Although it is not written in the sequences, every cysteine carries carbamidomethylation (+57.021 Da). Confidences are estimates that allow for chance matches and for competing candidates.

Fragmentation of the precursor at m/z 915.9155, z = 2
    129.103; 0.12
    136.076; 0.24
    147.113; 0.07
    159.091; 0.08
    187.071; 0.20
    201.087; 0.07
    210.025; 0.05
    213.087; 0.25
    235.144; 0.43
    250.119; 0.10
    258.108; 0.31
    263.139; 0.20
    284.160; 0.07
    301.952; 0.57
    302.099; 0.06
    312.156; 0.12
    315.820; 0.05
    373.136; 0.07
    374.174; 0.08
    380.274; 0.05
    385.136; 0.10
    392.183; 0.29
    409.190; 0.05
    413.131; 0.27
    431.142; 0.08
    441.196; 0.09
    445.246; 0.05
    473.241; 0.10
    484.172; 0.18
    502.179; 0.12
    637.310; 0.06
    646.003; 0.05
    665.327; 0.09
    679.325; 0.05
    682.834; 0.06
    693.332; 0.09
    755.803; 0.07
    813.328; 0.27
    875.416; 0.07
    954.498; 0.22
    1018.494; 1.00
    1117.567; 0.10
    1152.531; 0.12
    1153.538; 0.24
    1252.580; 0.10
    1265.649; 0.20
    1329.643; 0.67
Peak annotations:
258.108  internal GEA
302.099  b3
312.156  internal PDV
373.136  internal DGEA
409.190  y3
413.131  b4-H2O
431.142  b4
484.172  b5-H2O
502.179  b5
665.327  y12++
693.332  y6
813.328  b8
954.498  y9-CH4SO
1018.494  y9
1117.567  y10
1265.649  y12-CH4SO
1329.643  y12
Candidate peptides:
  EDGEAPDVPLDNAVM(+15.99)SR - probable, 90%
Calculated monoisotopic mass: 1829.8102 Da; Precursor mass error: +3.4 ppm; Share of listed intensity explained: 49%; Backbone bonds with an ion: 7 of 16; Neutral mass: 1829.816 Da; Order not shown by the fragments: E1-G3, P6-D7, P9-D11, N12-V14, M15-R17

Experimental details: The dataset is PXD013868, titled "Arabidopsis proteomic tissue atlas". The sample derives from Arabidopsis thaliana. The digest was prepared with trypsin. The mass spectrometer used was Q Exactive HF, with HCD as the fragmentation method.